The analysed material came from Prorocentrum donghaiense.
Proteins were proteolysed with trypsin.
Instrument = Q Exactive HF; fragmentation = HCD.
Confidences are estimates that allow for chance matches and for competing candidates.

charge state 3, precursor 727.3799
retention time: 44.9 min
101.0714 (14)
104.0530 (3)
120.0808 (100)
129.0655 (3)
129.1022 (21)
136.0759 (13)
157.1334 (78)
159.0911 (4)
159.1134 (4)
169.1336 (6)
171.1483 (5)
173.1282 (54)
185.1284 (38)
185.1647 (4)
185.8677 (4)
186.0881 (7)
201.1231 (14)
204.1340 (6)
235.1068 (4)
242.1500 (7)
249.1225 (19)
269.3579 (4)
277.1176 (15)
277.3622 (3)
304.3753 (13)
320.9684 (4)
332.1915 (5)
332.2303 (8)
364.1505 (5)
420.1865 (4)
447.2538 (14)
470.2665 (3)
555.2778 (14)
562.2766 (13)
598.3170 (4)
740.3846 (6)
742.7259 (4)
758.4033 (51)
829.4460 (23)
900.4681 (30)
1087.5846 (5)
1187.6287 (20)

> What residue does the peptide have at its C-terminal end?
That is lysine (K).

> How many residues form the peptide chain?
21 residues in total.

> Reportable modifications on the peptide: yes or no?
The answer is no.

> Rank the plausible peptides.
ALFESFGQITSVAAPVDDKGK (near certain)

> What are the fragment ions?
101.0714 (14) immonium Q
104.0530 (3) none
120.0808 (100) immonium F
129.0655 (3) none
129.1022 (21) y1-H2O
136.0759 (13) none
157.1334 (78) a2
159.0911 (4) none
159.1134 (4) none
169.1336 (6) none
171.1483 (5) none
173.1282 (54) none
185.1284 (38) b2
185.1647 (4) none
185.8677 (4) none
186.0881 (7) int(GQ)
201.1231 (14) none
204.1340 (6) y2
235.1068 (4) int(SF)
242.1500 (7) int(QI)
249.1225 (19) int(FE-CO)
269.3579 (4) none
277.1176 (15) int(FE)
277.3622 (3) none
304.3753 (13) none
320.9684 (4) none
332.1915 (5) b3
332.2303 (8) y3
364.1505 (5) int(FES)
420.1865 (4) int(SFGQ)
447.2538 (14) y4
470.2665 (3) none
555.2778 (14) int(PVDDK)
562.2766 (13) y5
598.3170 (4) none
740.3846 (6) y7-H2O
742.7259 (4) none
758.4033 (51) y7
829.4460 (23) y8
900.4681 (30) y9
1087.5846 (5) none
1187.6287 (20) y12

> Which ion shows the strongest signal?
The identity of the m/z 120.0808 peak is immonium F: the immonium ion of phenylalanine.